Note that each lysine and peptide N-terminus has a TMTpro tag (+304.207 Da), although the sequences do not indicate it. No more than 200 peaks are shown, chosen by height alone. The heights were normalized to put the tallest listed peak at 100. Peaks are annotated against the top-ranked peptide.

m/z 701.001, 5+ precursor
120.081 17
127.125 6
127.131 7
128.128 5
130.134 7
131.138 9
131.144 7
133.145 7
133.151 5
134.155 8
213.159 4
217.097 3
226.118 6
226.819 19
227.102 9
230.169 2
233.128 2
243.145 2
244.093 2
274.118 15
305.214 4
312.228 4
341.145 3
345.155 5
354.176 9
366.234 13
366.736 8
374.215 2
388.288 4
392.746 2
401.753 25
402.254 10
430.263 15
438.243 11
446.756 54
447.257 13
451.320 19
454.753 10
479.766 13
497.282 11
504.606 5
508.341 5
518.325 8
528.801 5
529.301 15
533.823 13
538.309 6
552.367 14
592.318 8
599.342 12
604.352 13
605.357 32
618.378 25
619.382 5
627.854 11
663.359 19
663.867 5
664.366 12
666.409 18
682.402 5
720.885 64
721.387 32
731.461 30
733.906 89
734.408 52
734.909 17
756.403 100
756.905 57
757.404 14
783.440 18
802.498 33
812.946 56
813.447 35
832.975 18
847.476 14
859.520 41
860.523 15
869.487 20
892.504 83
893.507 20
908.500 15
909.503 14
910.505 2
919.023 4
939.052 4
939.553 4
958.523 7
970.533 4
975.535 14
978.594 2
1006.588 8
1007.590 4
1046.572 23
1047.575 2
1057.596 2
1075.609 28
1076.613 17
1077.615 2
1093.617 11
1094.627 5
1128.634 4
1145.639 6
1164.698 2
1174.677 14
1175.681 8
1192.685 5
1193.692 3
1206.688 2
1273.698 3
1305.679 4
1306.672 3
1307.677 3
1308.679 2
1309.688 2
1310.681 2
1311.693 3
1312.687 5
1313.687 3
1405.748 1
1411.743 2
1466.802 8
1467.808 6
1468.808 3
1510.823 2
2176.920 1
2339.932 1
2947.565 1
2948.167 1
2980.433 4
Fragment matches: 756.403 b9++; 733.906 y9++; 720.885 b8++; 756.905 b9++ 13C; 812.946 b10++; 734.408 y9++ 13C; 813.447 b10++ 13C; 721.387 b8++ 13C; 869.487 b11++; 832.975 y11++; 783.440 y10++; 734.909 y9++ 13C2; 757.404 b9++ 13C2; 533.823 b4++; 599.342 b5++; 497.282 y4; 627.854 b6++; 131.138 tag reporter; 1466.802 y9; 134.155 tag reporter; 130.134 tag reporter; 127.131 tag reporter; 133.145 tag reporter; 131.144 tag reporter; 127.125 tag reporter; 1467.808 y9 13C; 133.151 tag reporter; 128.128 tag reporter; 305.214 tag ion; 939.553 y13++ 13C; 939.052 y13++; 312.228 int. LVV; 970.533 int. PYYNK; 919.023 b12++; 1468.808 y9 13C2; 1273.698 y20-H2O++; 1206.688 y7; 244.093 int. GAD
Best match: KAEEMGADAILVVVPYYNKPPQR - secure
Mods: only the fixed ones; Backbone bonds with an ion: 12 of 22; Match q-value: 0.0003; From protein: 4-hydroxy-tetrahydrodipicolinate synthase (dapA, Q6MRM9); Taxon: Bdellovibrio bacteriovorus

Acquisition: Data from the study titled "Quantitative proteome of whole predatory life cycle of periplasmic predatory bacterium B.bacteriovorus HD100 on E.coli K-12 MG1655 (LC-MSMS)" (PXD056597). Material from Bdellovibrio bacteriovorus HD100 was analysed. Sample details: strain: HD100 and K-12 MG1655; material: cell pellet; genotype: wild type; medium: Ca/HEPES buffer. The protease here was trypsin. The instrument was Orbitrap Fusion Lumos.